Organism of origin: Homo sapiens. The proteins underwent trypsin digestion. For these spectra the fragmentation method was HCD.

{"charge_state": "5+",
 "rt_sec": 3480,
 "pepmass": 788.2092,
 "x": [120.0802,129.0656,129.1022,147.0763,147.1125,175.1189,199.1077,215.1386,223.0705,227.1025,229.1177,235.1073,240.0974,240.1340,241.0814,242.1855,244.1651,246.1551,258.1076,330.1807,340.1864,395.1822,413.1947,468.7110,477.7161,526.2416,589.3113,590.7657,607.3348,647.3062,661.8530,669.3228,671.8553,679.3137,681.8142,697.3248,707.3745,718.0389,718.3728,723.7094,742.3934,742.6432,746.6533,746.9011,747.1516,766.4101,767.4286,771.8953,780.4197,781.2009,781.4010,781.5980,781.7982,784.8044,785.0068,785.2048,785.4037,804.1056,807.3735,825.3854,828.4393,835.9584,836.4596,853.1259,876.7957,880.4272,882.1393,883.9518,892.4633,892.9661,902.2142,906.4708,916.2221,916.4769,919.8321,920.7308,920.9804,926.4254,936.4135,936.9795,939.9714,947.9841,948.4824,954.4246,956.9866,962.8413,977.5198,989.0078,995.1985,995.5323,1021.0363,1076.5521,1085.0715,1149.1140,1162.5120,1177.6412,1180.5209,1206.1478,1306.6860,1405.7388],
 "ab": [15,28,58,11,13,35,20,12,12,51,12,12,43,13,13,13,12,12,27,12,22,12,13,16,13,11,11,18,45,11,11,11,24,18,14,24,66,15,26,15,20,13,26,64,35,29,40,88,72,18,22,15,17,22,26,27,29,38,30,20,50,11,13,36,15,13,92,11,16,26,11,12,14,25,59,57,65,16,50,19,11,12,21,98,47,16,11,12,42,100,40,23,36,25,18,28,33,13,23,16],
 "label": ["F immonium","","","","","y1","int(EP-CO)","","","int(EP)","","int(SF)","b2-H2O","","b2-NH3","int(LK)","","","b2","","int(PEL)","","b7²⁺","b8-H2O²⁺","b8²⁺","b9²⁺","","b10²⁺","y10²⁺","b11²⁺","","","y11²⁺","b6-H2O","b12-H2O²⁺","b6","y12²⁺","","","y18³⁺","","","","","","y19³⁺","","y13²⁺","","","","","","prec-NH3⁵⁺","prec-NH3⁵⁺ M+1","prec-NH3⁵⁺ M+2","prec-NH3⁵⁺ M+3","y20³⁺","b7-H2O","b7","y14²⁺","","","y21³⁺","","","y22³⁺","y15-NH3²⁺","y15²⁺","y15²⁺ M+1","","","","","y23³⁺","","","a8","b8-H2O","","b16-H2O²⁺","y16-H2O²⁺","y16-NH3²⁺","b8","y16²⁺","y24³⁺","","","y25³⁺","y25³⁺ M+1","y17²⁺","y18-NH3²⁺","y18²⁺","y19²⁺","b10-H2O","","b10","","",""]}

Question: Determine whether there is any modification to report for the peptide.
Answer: No modifications to list.

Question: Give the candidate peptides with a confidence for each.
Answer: EQGPREQEPELSFLKQKEQLEAEAQALRQELER [99%]

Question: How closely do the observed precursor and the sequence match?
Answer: Against the calculated m/z of 788.2068, the error is +3.0 ppm.

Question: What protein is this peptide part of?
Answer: Pre-B-cell leukemia transcription factor-interacting protein 1 (PBXIP1, Q96AQ6), residues 368 to 400.

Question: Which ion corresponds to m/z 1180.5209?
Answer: It is b10 at m/z 1180.5209: the first 10 residues (EQGPREQEPE), charge 1+.